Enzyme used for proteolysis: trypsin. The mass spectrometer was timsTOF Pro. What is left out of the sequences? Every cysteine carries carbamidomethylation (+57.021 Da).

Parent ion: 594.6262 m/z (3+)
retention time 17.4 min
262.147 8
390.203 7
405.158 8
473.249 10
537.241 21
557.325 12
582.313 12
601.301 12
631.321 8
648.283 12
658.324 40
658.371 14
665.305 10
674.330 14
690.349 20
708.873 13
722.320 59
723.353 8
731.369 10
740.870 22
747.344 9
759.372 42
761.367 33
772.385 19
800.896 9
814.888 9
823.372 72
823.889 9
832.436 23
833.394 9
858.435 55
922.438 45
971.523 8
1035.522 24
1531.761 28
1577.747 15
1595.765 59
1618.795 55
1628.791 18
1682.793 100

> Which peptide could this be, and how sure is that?
VSDTTDKIVTGQM(+15.99)QSR
Confidence: 0.99

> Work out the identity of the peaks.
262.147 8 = y2
390.203 7 = y3
405.158 8 = internal SDTT
473.249 10 = unknown
537.241 21 = y4
557.325 12 = unknown
582.313 12 = y10 2+
601.301 12 = y5-CH4SO
631.321 8 = y11-NH3 2+
648.283 12 = y5-NH3
658.324 40 = y6-CH4SO
658.371 14 = unknown
665.305 10 = y5
674.330 14 = unknown
690.349 20 = y12 2+
708.873 13 = y13-CH4SO 2+
722.320 59 = y6
723.353 8 = unknown
731.369 10 = unknown
740.870 22 = y13 2+
747.344 9 = b7
759.372 42 = y7-CH4SO
761.367 33 = unknown
772.385 19 = unknown
800.896 9 = unknown
814.888 9 = unknown
823.372 72 = y7
823.889 9 = unknown
832.436 23 = unknown
833.394 9 = y15-NH3 2+
858.435 55 = y8-CH4SO
922.438 45 = y8
971.523 8 = y9-CH4SO
1035.522 24 = y9
1531.761 28 = y14-CH4SO
1577.747 15 = y14-H2O
1595.765 59 = y14
1618.795 55 = y15-CH4SO
1628.791 18 = unknown
1682.793 100 = y15

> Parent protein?
Vitellogenin 3, phosvitinless (vtg3, A0A6P6KWK8, Carassius auratus), residues 267 to 282 (not unique: other genes encoding it, 20).

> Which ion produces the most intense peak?
m/z 1682.793 = y15; the last 15 residues (SDTTDKIVTGQMQSR), charge 1+.

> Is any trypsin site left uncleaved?
1, located after K7.

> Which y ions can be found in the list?
y2, y3, y4, y5, y6, y7, y8, y9, y10, y12, y13, y14 and y15.